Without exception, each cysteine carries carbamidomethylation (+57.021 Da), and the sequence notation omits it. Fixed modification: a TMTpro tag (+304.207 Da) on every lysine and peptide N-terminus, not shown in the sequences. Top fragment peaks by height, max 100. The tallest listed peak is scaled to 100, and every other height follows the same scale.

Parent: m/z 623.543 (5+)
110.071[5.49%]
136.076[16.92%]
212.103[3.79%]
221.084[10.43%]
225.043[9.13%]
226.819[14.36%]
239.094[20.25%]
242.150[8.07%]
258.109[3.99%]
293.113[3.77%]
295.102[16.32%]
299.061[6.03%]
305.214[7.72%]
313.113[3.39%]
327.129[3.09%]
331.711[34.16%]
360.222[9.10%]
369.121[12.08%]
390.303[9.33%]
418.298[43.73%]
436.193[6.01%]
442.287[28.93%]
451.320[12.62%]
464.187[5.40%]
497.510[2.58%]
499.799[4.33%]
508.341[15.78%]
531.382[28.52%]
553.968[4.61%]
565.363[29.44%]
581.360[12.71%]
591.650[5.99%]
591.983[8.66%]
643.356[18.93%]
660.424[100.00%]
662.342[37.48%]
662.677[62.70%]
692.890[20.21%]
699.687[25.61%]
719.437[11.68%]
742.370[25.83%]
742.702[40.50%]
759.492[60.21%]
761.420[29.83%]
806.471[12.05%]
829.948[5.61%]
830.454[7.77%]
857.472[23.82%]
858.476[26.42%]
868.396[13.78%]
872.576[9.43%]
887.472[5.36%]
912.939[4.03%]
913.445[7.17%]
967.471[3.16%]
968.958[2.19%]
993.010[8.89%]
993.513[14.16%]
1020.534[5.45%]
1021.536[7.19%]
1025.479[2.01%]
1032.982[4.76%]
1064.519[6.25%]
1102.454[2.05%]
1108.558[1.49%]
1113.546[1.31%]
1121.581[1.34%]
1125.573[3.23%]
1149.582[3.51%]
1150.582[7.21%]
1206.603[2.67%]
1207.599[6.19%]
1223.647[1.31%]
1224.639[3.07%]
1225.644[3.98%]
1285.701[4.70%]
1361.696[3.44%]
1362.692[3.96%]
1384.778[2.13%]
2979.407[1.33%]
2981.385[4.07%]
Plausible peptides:
* ILEVLQEPDNHHVSAEDLYKR - confident, 99%
Formula: C126[13C]14H223N33[15N]4O42
Theoretical neutral mass: 3112.6802 Da
Intensity explained: 53%
Bond coverage: 13 of 20
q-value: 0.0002
Observed mass: 3112.679 Da
Order not shown by the fragments: Q6-E7, P8-D9, S14-E16, L18-R21
Peaks accounted for: {"b3": 660.424, "y14^3 M+1": 662.677, "b4": 759.492, "b1": 418.298, "y14^3": 662.342, "y10^2": 761.420, "y4^2": 442.287, "b2": 531.382, "y9^2": 692.890, "y8^2": 643.356, "imm Y": 136.076, "y14^2 M+1": 993.513, "b5": 872.576, "a1": 390.303, "y14^2": 993.010, "y12^3 M+1": 591.983, "internal-LQ": 242.150, "y11^2 M+1": 830.454, "intact tag": 305.214, "y12^3": 591.650, "y11^2": 829.948, "imm H": 110.071, "internal-PDNH": 464.187, "y8": 1285.701, "y5^2": 499.799, "internal-QE": 258.109, "internal-PDN": 327.129, "y9": 1384.778}
Likely also present: IYFEYEGPGGK (3+), giving y1 451.320, y2 508.341, y3 565.363, b2 581.360, y5 719.437, b4 857.472, b5 1020.534, b6 1149.582, b7 1206.603

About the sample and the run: Protease for the digest: trypsin. The spectra were recorded on Orbitrap Fusion Lumos.